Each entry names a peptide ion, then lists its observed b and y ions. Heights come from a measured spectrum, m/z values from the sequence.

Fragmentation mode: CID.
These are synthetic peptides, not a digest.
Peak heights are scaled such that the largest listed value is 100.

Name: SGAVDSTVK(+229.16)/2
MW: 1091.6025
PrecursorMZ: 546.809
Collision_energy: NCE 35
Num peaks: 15
216.098 11 b3
315.166 13 b4
376.276 100 y1
430.193 25 b5
439.263 8 y6++
474.782 7 y7++
475.344 57 y2
503.293 3 y8++
517.225 13 b6
576.392 24 y3
618.273 20 b7
663.424 30 y4
717.341 28 b8
778.451 52 y5
877.519 3 y6

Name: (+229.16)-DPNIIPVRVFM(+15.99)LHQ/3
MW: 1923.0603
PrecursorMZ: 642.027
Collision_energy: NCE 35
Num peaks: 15
284.135 15 y2
345.197 42 b1
346.165 6 y5++
397.219 3 y3
556.293 48 b3
617.379 3 b9++
669.377 85 b4
691.323 15 y5
741.916 3 y12++
764.431 52 b11++
782.461 39 b5
790.392 30 y6
820.973 94 b12++
889.503 100 b13++
1142.614 27 y9

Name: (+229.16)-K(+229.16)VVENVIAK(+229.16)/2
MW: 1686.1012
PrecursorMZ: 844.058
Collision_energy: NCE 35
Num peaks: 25
330.236 6 y4++
376.276 100 y1
387.258 4 y5++
447.313 66 y2
457.807 8 b4++
501.313 6 y7++
514.829 26 b5++
550.847 8 y8++
560.397 58 y3
564.363 57 b6++
587.428 60 b1
620.905 32 b7++
656.424 19 b8++
659.465 28 y4
686.497 47 b2
773.508 79 y5
785.565 66 b3
902.551 43 y6
914.608 68 b4
1001.619 47 y7
1028.651 36 b5
1100.688 70 y8
1127.719 62 b6
1240.803 79 b7
1311.840 72 b8

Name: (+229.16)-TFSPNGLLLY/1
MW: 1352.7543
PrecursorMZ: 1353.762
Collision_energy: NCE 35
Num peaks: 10
478.286 35 b2
565.318 77 b3
662.371 4 b4
776.414 27 b5
789.451 15 y7
833.435 31 b6
876.483 4 y8
946.520 88 b7
1059.604 100 b8
1172.688 81 b9

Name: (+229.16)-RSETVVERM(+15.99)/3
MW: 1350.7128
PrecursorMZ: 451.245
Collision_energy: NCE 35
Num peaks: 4
301.677 75 b3++
515.790 100 b7++
550.265 25 y4
593.841 50 b8++

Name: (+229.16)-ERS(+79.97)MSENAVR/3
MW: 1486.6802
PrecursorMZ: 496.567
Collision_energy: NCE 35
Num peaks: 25
173.116 2 y3++
175.119 24 y1
230.137 7 y4++
258.161 13 b2++
274.187 6 y2
294.659 2 y5++
338.175 3 y6++
341.660 26 b3++
345.224 9 y3
359.213 22 b1
403.695 5 y7++
407.180 9 b4++
450.696 18 b5++
459.267 28 y4
487.194 100 y8++
515.314 15 b2
565.245 9 y9++
572.239 10 b7++
588.310 17 y5
607.757 33 b8++
657.292 36 b9++
675.342 21 y6
682.312 3 b3
806.383 15 y7
813.353 2 b4

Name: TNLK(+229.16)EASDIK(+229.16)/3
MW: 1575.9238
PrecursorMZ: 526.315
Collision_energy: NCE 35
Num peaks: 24
216.098 11 b2
302.697 1 y3++
329.182 6 b3
343.724 10 b4++
346.213 2 y4++
376.276 74 y1
381.732 4 y5++
408.245 18 b5++
443.763 38 b6++
446.253 5 y6++
487.279 29 b7++
489.360 42 y2
544.793 36 b8++
601.335 34 b9++
604.387 49 y3
624.882 25 y7++
681.424 25 y8++
686.440 9 b4
691.419 100 y4
738.445 1 y9++
762.456 23 y5
815.482 3 b5
886.520 2 b6
891.498 6 y6